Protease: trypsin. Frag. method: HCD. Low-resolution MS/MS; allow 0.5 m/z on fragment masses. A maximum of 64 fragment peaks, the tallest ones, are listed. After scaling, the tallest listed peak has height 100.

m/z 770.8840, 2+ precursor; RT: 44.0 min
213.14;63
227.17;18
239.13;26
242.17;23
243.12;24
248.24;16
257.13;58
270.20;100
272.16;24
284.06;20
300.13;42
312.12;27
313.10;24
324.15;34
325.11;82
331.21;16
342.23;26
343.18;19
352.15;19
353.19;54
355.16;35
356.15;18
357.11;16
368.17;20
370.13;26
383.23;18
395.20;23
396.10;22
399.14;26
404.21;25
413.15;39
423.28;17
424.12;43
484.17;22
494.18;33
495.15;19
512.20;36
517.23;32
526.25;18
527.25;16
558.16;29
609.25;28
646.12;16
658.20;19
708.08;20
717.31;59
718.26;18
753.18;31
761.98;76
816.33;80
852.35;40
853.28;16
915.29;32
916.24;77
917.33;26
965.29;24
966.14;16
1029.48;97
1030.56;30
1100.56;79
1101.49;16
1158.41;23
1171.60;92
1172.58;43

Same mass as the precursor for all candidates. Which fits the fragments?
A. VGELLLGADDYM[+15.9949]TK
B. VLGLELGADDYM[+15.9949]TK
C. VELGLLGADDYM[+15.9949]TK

B: VLGLELGADDYM[+15.9949]TK.

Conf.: 99%
Ion assignments:
* 213.14 = b2
* 242.17 = a3
* 248.24 = y2
* 270.20 = b3
* 383.23 = b4
* 395.20 = y3
* 484.17 = a5
* 494.18 = b5-H2O
* 512.20 = b5
* 558.16 = y4
* 761.98 = precursor-H2O²⁺
* 916.24 = y8
* 917.33 = y8 iso1
* 1029.48 = y9
* 1030.56 = y9 iso1
* 1158.41 = y10